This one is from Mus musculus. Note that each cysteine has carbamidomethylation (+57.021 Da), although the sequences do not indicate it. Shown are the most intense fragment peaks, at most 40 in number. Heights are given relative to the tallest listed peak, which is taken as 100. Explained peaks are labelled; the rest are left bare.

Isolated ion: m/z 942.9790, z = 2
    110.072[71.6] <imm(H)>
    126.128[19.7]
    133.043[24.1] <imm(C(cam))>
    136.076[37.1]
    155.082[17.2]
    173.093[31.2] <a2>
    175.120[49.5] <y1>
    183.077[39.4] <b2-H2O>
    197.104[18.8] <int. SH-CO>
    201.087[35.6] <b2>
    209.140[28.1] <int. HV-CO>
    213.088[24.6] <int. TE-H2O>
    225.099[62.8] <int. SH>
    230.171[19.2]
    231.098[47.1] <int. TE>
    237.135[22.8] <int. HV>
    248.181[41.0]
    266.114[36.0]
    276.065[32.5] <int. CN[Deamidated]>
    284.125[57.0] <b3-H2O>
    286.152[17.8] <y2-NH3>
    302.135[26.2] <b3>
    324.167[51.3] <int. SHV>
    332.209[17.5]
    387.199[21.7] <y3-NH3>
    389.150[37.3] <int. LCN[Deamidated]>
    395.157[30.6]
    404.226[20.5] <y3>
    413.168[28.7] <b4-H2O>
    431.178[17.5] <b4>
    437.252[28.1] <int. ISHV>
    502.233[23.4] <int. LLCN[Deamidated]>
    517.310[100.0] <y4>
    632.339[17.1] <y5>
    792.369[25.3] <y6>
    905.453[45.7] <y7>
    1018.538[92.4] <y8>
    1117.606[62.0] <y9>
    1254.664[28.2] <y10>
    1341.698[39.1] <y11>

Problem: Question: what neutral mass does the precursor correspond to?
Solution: That works out to 1883.943 Da: (m/z − 1.00728) × 2.

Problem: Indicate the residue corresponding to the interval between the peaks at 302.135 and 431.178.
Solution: The gap is 129.043, which matches glutamate (E), residue mass 129.043.

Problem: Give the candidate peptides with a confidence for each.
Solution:
1. EATEISHVLLCN[Deamidated]ITQR: confident

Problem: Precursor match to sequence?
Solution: The theoretical m/z is 942.9778, which gives an error of +1.2 ppm.